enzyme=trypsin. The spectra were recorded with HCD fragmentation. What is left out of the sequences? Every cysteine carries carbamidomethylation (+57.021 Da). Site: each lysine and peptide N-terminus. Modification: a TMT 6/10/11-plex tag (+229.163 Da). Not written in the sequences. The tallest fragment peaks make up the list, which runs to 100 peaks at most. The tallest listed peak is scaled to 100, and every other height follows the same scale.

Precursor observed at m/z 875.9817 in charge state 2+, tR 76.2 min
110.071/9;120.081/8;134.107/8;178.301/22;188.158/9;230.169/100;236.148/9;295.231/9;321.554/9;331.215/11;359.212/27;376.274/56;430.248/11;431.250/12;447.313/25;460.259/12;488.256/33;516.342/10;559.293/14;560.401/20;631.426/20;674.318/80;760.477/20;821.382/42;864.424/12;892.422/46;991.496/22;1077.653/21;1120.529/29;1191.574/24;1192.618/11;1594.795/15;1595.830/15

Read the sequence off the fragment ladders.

Precursor (2+) at m/z 875.9817: neutral mass 1749.949 Da.

y series (read from the C-terminus; start 19.018, water plus a proton):
y1 376.274: +357.256 = K(+229.16)
y2 447.313: +71.039 = A
y3 560.401: +113.088 = L/I
y4 631.426: +71.025 = A
y5 760.477: +129.051 = E
y ion 1077.653: +317.176 = an unread stretch
Subtracting the last y ion from MH+: 673.30 = an unread stretch

b series read N-terminus first; origin at a proton (1.007):
b1 359.212: +358.205 = E with the terminal +229.16
b2 488.256: +129.044 = maybe E
b3 559.293: +71.037 = A
b4 674.318: +115.025 = D
b5 821.382: +147.064 = F
b6 892.422: +71.040 = A
b7 991.496: +99.074 = V
b8 1120.529: +129.033 = E
b9 1191.574: +71.045 = A
How far from the last b ion to MH+ minus water? 541.37 = an unread stretch

What the steps support is E[gap 129.044]ADFAVEALAK; they leave the rest open. Each L may be isoleucine.

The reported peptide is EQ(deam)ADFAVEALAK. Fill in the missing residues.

129.044: Q(deam), 129.043 by calculation
The whole peptide comes to 1749.955 Da, against 1749.949 measured.

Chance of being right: 0.99
Labelled peaks:
120.08: immonium F
230.17: whole tag
331.22: a1
359.21: b1
376.27: y1
447.31: y2
460.26: a2
488.26: b2
559.29: b3
560.40: y3
631.43: y4
674.32: b4
760.48: y5
821.38: b5
864.42: a6
892.42: b6
991.50: b7
1077.65: y8
1120.53: b8
1191.57: b9